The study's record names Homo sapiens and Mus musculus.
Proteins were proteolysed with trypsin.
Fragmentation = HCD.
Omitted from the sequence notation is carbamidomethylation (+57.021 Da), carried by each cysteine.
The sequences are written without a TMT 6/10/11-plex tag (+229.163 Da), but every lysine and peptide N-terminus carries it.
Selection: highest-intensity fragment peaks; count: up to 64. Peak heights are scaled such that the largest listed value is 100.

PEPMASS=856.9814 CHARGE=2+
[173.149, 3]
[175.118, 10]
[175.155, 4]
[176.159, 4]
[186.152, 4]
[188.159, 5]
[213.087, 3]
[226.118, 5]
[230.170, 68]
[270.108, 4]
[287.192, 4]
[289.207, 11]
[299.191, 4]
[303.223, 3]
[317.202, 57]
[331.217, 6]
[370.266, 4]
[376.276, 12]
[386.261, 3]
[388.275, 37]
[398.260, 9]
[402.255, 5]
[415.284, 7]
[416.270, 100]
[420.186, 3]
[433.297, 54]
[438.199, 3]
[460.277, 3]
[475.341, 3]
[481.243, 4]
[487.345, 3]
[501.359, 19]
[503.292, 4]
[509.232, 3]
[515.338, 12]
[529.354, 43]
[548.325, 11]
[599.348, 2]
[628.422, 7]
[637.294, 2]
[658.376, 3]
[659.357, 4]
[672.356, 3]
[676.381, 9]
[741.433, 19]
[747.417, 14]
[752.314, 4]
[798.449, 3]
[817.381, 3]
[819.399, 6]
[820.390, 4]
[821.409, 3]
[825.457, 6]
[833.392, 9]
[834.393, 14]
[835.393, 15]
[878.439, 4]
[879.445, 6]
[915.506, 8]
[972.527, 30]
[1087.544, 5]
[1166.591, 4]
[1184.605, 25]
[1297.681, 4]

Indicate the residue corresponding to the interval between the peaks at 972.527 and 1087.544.
A gap of 115.017 fits aspartate (D), residue mass 115.027.

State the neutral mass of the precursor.
M = (m/z − 1.00728) × 2 = 1711.948 Da.

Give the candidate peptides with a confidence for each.
SVIPDGPAAQDGK 99%

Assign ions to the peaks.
{"int(PD)": 213.087, "int(GPA)": 226.118, "whole tag": 230.170, "int(PDG)": 270.108, "a1+": 289.207, "b1+": 317.202, "y1+": 376.276, "a2+": 388.275, "b2-H2O+": 398.260, "y2-H2O+": 415.284, "b2+": 416.270, "y2+": 433.297, "int(PDGPA)": 438.199, "a3+": 501.359, "int(PDGPAA)": 509.232, "b3+": 529.354, "y3+": 548.325, "y4-H2O+": 658.376, "y4-NH3+": 659.357, "y4+": 676.381, "b5+": 741.433, "y5+": 747.417, "b6+": 798.449, "y7+": 915.506, "y8+": 972.527, "y9+": 1087.544, "y10-H2O+": 1166.591, "y10+": 1184.605, "y11+": 1297.681}

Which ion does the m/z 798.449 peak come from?
The ion b6+ gives the peak at m/z 798.449; it corresponds to the first 6 residues (SVIPDG), charge 1+.

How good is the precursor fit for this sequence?
We calculate m/z 856.9828, so the error is -1.6 ppm.

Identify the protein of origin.
Membrane-associated guanylate kinase, WW and PDZ domain-containing protein 2 (MAGI2, Q86UL8, Homo sapiens), residues 454 to 466; it is shared, with other genes numbering 2.